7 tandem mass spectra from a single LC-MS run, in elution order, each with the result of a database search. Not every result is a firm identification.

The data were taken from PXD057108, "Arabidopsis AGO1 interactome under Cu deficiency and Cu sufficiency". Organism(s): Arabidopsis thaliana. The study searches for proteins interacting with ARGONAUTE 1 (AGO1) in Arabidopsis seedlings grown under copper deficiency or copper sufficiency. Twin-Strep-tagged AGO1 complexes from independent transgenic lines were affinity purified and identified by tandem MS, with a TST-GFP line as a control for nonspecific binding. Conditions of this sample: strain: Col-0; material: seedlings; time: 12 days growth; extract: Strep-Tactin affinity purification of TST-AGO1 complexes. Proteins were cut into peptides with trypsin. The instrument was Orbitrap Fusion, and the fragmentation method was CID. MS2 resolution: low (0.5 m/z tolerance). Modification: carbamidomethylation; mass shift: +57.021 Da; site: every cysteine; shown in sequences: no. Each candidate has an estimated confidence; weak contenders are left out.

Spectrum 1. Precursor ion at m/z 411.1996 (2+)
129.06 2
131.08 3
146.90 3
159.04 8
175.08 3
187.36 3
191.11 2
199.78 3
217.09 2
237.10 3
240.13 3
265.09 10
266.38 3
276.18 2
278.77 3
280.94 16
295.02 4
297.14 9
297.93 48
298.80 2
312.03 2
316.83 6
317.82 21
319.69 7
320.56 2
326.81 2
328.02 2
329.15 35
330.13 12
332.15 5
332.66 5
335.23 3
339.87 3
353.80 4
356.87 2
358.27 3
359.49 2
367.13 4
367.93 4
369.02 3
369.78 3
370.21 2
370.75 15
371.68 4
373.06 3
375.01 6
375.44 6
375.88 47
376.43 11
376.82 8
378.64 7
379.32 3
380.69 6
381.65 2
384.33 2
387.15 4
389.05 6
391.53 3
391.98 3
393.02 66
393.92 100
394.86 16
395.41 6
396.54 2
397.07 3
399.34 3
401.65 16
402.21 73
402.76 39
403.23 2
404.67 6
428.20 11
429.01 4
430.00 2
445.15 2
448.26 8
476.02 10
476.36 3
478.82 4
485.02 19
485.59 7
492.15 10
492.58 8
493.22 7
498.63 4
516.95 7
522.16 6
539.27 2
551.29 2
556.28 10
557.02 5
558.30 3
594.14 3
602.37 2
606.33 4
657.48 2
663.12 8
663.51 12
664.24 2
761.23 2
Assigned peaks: [(131.08, "a2"), (159.04, "b2"), (175.08, "y1"), (329.15, "y3"), (375.88, "y7++"), (402.21, "parent-H2O++"), (476.02, "b5-NH3"), (492.15, "y4"), (606.33, "y5"), (663.51, "y6")]
Peptide: ASGNYPGR, 99%
Theoretical neutral mass: 820.3828 Da
Share of listed intensity explained: 23%
Cleavages seen: 6 of 7
Stretches of unproven order: P6-G7

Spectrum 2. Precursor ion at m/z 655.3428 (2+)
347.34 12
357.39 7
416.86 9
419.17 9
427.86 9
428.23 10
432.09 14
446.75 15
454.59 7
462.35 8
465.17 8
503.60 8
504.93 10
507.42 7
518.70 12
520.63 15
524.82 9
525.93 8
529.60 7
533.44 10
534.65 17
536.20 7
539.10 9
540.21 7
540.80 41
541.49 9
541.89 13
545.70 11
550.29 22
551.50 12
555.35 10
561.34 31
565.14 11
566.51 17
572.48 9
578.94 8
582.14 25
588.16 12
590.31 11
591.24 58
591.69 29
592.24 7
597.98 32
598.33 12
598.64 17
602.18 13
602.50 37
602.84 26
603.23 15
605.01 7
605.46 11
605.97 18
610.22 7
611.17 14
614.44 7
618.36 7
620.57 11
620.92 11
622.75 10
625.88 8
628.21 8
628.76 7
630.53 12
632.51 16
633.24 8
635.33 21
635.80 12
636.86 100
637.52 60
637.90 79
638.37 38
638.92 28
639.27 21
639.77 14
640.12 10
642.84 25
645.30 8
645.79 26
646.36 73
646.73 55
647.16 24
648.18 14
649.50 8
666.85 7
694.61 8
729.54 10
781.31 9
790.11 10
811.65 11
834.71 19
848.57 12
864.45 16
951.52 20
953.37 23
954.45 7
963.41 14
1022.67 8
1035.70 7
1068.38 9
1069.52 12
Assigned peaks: [(347.34, "y3"), (357.39, "b3"), (462.35, "y4"), (591.24, "y10++"), (618.36, "y5"), (646.36, "parent-H2O++"), (781.31, "y6"), (848.57, "b7"), (953.37, "y8"), (954.45, "y8 iso1"), (963.41, "b8"), (1068.38, "y9")]
Peptide: KLDTAYRDAEK, 99%
Theoretical neutral mass: 1308.6674 Da
Share of listed intensity explained: 14%
Cleavages seen: 7 of 10
Stretches of unproven order: T4-A5, A9-K11

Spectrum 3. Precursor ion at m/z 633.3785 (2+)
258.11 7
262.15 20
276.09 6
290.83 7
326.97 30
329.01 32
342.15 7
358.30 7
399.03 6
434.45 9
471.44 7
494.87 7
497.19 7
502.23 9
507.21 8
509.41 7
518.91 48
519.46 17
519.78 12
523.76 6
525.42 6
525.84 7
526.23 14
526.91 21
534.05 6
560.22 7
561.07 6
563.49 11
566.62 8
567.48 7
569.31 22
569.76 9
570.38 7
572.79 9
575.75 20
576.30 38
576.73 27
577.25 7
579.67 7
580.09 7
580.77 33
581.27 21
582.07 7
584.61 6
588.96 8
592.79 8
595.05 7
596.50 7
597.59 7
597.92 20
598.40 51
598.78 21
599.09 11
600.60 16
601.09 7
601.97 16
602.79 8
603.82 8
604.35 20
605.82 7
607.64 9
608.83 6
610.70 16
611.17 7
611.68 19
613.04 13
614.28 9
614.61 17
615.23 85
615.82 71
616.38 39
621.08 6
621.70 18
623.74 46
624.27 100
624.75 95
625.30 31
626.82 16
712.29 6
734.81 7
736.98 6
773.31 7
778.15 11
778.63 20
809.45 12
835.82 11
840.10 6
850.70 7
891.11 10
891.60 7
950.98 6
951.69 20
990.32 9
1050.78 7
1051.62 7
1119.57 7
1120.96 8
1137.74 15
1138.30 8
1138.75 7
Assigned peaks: [(258.11, "y2-H2O"), (276.09, "y2"), (563.49, "b5"), (569.31, "y10++"), (604.35, "y5"), (624.27, "parent-H2O++"), (891.60, "b8"), (951.69, "y8"), (1137.74, "y10")]
Peptide: KSVTFVTKVEK, 99%
Theoretical neutral mass: 1264.7391 Da
Share of listed intensity explained: 13%
Cleavages seen: 6 of 10
Stretches of unproven order: S2-V3, T4-F5, T7-K8, E10-K11

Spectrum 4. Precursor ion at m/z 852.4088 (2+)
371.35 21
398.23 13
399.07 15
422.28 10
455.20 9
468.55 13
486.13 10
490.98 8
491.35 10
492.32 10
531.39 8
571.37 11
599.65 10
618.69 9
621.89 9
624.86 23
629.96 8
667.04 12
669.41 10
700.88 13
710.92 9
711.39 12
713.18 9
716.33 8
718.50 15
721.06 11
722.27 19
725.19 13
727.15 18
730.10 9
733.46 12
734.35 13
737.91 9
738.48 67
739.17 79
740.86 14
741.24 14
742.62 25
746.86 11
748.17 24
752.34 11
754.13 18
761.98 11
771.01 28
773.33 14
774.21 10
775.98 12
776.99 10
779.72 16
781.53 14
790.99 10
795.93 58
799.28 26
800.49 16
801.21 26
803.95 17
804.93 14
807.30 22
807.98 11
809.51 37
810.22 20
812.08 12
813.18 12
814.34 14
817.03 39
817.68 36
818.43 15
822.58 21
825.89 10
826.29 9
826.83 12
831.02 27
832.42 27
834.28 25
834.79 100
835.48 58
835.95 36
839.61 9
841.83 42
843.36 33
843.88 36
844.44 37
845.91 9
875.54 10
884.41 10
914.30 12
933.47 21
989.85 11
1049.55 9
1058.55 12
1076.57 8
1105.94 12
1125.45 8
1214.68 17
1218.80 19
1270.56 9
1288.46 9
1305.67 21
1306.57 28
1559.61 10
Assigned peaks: [(399.07, "b4"), (486.13, "b5"), (491.35, "y5"), (733.46, "y7"), (843.88, "parent-H2O++"), (933.47, "y9"), (1270.56, "b13"), (1305.67, "y13")]
Peptide: SPDVSNGNAELEGSTVK, 80% or PSDVSNGNAELEGSTVK, 5%
These differ by one swap of neighbours.

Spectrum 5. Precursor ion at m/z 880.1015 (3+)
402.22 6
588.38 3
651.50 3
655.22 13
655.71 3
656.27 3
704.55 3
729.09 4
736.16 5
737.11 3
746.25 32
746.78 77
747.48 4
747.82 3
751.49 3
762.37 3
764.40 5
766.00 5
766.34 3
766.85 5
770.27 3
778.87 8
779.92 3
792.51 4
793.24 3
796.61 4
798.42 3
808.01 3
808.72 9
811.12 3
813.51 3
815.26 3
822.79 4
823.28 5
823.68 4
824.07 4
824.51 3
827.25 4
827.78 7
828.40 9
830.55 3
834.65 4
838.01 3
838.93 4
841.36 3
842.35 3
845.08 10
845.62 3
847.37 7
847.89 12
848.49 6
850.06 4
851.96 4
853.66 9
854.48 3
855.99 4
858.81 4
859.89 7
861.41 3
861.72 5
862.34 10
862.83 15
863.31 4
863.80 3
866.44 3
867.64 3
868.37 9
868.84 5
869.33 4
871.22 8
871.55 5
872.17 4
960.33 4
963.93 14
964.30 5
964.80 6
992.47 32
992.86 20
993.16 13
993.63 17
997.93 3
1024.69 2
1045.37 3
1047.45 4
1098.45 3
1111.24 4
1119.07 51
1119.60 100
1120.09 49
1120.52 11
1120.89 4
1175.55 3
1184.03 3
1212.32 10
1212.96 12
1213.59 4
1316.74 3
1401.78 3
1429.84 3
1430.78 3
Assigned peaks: [(402.22, "b4"), (655.22, "b7"), (746.78, "y22+++"), (808.72, "y24+++"), (866.44, "b10"), (963.93, "y18++"), (992.47, "y19++"), (1119.07, "y22++"), (1212.32, "y24++")]
Peptide: SQGEPGVGGPTNPTESFNRNTGPIPK, 60%

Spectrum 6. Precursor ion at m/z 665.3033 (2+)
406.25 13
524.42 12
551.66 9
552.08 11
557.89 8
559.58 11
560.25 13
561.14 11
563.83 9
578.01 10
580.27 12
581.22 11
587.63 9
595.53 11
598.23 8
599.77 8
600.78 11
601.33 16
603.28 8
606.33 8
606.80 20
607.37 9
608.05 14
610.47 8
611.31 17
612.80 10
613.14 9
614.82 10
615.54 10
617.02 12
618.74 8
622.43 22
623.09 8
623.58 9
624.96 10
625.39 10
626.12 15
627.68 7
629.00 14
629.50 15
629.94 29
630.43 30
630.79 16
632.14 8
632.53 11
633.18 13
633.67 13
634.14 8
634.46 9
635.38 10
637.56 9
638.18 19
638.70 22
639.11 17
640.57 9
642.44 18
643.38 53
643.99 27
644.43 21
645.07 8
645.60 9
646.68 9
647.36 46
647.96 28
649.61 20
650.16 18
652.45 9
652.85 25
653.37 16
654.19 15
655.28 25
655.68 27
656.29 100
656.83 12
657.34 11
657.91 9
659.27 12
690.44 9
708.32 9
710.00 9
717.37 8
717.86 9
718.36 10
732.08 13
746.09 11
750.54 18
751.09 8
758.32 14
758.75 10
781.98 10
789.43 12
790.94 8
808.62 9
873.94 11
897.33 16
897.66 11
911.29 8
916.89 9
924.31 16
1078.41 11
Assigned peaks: [(406.25, "y4"), (580.27, "b5"), (622.43, "y6"), (656.29, "parent-H2O++"), (708.32, "b6"), (750.54, "y7"), (897.66, "y8")]
Peptide: (pyro)-QGTYFQDTTASK, 90%
Theoretical neutral mass: 1328.5885 Da
Share of listed intensity explained: 13%
Cleavages seen: 4 of 11
Stretches of unproven order: Q1-Y4, D7-T8, T9-K12

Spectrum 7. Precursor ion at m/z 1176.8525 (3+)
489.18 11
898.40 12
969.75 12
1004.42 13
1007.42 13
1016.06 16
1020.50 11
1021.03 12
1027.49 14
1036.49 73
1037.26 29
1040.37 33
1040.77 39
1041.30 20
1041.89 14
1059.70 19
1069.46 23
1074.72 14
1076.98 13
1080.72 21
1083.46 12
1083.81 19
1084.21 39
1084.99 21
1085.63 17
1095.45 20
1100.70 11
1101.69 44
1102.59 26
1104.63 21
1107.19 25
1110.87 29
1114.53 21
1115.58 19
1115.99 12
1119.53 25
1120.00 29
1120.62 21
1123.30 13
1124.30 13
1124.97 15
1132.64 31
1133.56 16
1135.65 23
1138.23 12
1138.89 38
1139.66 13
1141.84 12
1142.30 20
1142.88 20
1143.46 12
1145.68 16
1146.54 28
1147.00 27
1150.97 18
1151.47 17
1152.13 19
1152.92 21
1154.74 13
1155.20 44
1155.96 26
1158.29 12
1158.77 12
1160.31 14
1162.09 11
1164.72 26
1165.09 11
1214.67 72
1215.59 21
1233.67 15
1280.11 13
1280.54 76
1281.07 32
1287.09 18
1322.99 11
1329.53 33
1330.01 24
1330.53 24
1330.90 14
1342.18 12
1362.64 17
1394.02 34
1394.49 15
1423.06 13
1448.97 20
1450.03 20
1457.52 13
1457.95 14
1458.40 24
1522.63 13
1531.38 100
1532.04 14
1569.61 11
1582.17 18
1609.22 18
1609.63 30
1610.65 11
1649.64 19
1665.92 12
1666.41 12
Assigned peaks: [(1036.49, "y10"), (1040.77, "y20++"), (1084.21, "y21++"), (1101.69, "b10"), (1102.59, "b10 iso1"), (1146.54, "y11-H2O"), (1164.72, "y11"), (1214.67, "y23++"), (1280.11, "y24++"), (1329.53, "y25++"), (1362.64, "b12"), (1394.02, "y26++"), (1457.95, "y27++"), (1531.38, "y28++"), (1609.63, "y30++"), (1649.64, "b31++"), (1665.92, "y31++")]
Peptide: TPLGVFQQVMTCSPCNGTGEISKPCGACSGDGR, 90%
Theoretical neutral mass: 3527.5360 Da
Share of listed intensity explained: 29%
Cleavages seen: 13 of 32
Stretches of unproven order: T1-P2, G4-V5, T11-C12, P14-S22, P24-D31, G32-R33